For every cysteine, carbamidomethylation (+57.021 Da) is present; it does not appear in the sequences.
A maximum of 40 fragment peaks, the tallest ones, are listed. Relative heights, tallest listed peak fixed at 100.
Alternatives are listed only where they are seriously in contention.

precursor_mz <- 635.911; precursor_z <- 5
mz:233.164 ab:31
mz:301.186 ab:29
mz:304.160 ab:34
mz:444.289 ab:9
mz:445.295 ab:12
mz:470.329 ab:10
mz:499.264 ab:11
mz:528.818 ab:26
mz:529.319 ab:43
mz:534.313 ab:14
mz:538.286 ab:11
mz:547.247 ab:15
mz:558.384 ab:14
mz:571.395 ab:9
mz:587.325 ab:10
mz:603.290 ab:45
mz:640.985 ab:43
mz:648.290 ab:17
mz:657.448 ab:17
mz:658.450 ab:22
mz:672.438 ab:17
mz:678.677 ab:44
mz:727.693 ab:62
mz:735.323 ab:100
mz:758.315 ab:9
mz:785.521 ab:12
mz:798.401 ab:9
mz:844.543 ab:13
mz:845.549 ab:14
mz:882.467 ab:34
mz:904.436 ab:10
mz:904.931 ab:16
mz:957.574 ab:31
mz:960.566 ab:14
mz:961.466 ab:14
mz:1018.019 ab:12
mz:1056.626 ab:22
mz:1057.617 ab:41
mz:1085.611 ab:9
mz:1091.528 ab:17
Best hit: RLPGVEQAHSCFGRPDIIM[+15.9949]FISTQDER
Estimated probability: 0.90
Molecular formula: C136H215N41O43S2
Explained intensity: 44%
Backbone bonds with an ion: 10 of 26
Source protein: Putative Regulator protein, AsnC family (NITMOv2_2239, A0A0K2GCH1)
Species: Nitrospira moscoviensis
Measured neutral mass: 3174.519 Da
Assignments: 304.160 = y2; 538.286 = b10(2+); 547.247 = y4; 603.290 = b16(3+); 640.985 = b17(3+); 648.290 = y5; 678.677 = b18(3+); 727.693 = b19(3+); 735.323 = y6; 798.401 = b14(2+); 904.436 = b16(2+); 904.931 = b16(2+)+i

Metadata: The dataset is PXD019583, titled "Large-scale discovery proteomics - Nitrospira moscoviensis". Species sampled: Nitrospira moscoviensis. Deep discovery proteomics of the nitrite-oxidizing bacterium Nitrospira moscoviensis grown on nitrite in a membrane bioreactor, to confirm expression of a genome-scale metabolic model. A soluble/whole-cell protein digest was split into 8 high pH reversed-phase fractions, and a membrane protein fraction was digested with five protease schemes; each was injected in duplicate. Conditions of this sample: run type: fraction series; strain: M-1; genome: NZ_CP011801.1; material: cells; medium: NOB mineral salts medium with nitrite; setting: membrane bioreactor, steady state; extract: soluble protein fraction, high pH reversed-phase fractionated; fraction: high pH fraction 7. The digestion used trypsin. Acquisition was done on Q Exactive.